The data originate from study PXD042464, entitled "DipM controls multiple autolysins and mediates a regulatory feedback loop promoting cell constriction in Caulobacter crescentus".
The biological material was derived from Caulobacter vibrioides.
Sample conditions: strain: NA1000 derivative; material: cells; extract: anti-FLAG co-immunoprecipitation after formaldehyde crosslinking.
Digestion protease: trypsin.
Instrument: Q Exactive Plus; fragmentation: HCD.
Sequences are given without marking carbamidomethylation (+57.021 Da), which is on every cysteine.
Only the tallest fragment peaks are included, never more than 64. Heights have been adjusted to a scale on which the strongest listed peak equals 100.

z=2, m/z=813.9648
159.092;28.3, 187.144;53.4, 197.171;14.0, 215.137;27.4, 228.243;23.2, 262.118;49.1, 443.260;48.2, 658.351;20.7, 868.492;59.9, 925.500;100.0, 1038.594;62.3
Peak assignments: a2 = 187.144 | b2 = 215.137 | int(FN) = 262.118 | y5 = 443.260 | y7 = 658.351 | y9 = 868.492 | y10 = 925.500 | y11 = 1038.594
Putative peptide: TIFNLLGPLTNPAGAK
How sure: probable, 90%
Mods: none | Elemental formula: C75H123N19O21 | Monoisotopic mass: 1625.9141 Da | Intensity explained: 87% | Bonds covered: 6 of 15 | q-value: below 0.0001 | Organism: Caulobacter vibrioides | Order taken from the database: T1-I2, F3-L5, P8-L9, T10-N11, P12-K16